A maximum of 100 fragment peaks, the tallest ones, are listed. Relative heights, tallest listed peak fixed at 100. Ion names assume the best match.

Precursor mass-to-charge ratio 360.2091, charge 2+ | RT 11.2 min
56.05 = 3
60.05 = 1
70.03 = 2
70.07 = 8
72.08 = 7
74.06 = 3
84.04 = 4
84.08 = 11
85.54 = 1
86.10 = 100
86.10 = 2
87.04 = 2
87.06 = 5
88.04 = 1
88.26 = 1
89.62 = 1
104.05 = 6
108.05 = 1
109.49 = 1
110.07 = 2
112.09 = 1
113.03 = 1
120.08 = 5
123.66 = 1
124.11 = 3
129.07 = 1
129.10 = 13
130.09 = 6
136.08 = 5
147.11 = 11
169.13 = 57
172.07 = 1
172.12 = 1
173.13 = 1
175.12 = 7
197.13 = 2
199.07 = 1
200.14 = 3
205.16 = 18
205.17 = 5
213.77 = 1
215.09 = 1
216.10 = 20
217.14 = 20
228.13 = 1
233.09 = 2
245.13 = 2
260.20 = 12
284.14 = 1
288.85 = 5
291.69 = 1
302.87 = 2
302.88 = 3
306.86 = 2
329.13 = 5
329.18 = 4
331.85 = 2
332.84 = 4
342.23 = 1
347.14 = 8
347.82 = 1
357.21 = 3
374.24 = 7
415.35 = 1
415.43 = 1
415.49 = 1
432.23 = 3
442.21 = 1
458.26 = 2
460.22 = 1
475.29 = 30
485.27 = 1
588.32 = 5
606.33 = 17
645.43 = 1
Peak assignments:
- 147.11: y1+ +K
- 260.20: y2+ +I
- 475.29: y5+ +ASG
- 606.33: y6+ +M
- 245.13: b2+ +IM
- 460.22: b5+ +ASG
- 129.10: y1-H2O+
- 130.09: y1-NH3+
- 458.26: y5-NH3+
- 588.32: y6-H2O+
- 442.21: b5-H2O+
- 217.14: a2+
- 432.23: a5+
- 216.10: internal ASG
- 329.18: internal ASGI
- 347.14: internal MASG
- 60.05: S immonium
- 84.08: K-NH3 immonium
- 86.10: L/I immonium
- 104.05: M immonium
Peptide candidates:
1) IMASGIK | 60%
2) IGMASLK | 20%
Different peptides fit this precursor.

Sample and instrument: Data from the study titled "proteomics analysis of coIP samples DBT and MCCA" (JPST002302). The material is from Mus musculus. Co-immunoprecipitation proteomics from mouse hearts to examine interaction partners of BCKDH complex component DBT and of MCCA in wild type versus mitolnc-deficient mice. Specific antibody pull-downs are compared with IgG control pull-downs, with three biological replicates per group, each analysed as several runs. Conditions of this sample: genotype: wild type; treatment: IgG control pull-down. The protein sample was treated with trypsin for digestion. The measurements used Q Exactive as the mass spectrometer and HCD for fragmentation.